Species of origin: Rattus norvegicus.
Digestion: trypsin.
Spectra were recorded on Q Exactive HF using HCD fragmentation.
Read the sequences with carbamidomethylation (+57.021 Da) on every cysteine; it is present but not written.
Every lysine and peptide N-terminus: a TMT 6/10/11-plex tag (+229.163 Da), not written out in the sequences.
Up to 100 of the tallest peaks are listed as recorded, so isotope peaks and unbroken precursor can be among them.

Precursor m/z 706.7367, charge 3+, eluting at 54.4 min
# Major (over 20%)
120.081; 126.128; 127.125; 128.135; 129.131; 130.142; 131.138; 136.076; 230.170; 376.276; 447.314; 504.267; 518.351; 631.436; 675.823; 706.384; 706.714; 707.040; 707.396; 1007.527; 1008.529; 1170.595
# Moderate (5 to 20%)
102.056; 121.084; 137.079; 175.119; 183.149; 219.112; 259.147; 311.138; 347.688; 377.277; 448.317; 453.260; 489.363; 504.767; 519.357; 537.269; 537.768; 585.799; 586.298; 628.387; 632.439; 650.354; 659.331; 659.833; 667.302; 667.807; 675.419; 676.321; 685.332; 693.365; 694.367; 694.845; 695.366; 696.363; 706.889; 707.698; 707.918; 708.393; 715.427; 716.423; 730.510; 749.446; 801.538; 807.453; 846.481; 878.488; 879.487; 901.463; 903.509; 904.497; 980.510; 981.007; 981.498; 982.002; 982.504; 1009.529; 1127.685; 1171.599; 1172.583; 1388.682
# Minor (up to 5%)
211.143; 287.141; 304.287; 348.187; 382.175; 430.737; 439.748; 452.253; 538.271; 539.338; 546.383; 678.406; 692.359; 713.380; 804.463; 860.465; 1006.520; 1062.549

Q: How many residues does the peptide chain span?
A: A total of 15 residues.

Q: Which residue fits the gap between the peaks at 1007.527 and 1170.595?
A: Difference 163.068, in line with tyrosine (Y) (residue mass 163.063).

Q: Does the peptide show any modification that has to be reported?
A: The answer is no.

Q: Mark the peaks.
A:
m/z 102.056: Imm-E
m/z 120.081: Imm-F
m/z 121.084: Imm-F isotope
m/z 126.128: reporter
m/z 127.125: reporter
m/z 128.135: reporter
m/z 129.131: reporter
m/z 130.142: reporter
m/z 131.138: reporter
m/z 136.076: Imm-Y
m/z 137.079: Imm-Y isotope
m/z 219.112: FA internal
m/z 230.170: intact tag
m/z 311.138: YF internal
m/z 376.276: y1
m/z 377.277: y1 isotope
m/z 382.175: YFA internal
m/z 447.314: y2
m/z 448.317: y2 isotope
m/z 518.351: y3
m/z 519.357: y3 isotope
m/z 628.387: b4
m/z 631.436: y4
m/z 632.439: y4 isotope
m/z 715.427: b5
m/z 730.510: y5
m/z 801.538: y6
m/z 860.465: b6-18
m/z 878.488: b6
m/z 879.487: b6 isotope
m/z 1007.527: b7
m/z 1008.529: b7 isotope
m/z 1009.529: b7 2nd isotope
m/z 1170.595: b8
m/z 1171.599: b8 isotope
m/z 1388.682: b10

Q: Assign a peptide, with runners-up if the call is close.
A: AVLDSYEYFAVLAAK (99%)

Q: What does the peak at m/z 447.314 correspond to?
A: For m/z 447.314, the assignment is y2: the last 2 residues (AK), charge 1+.

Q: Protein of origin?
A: Small ribosomal subunit protein uS10m (Mrps10, Q7TQ82), residues 40 to 54; the same sequence is also encoded elsewhere (other genes: 1).